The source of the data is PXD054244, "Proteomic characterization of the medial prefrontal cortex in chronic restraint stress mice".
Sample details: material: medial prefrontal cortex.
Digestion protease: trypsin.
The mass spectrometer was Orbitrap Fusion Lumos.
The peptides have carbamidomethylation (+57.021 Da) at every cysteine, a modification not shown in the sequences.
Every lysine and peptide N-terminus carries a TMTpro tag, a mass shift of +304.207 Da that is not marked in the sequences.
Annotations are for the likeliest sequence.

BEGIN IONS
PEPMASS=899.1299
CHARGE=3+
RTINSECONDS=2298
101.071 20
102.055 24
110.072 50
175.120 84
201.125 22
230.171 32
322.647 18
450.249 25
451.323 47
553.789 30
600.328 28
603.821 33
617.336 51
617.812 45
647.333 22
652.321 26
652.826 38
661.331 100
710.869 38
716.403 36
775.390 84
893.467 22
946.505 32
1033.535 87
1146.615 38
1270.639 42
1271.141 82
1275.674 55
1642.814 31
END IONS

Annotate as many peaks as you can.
{"175.120": "y1 +R", "617.336": "y5", "716.403": "y6 +V", "946.505": "y8 +TE", "1033.535": "y9 +S", "1146.615": "y10 +L", "1275.674": "y11 +E", "553.789": "b6++", "617.812": "b7++ +Q", "661.331": "b8++ +S", "710.869": "b9++ +V", "775.390": "b10++ +E", "652.321": "b8-H2O++", "652.826": "b8-NH3++", "893.467": "precursor-NH3+++", "201.125": "int LS", "101.071": "Imm-Q", "102.055": "Imm-E"}

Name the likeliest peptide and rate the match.
RQQMEEQSVELSTEVQSLNR (very strong, 99%)

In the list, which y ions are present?
y1, y5, y6, y8, y9, y10 and y11.

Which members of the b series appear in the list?
b6, b7, b8, b9 and b10.

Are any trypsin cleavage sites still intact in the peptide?
The count is 1, after R1.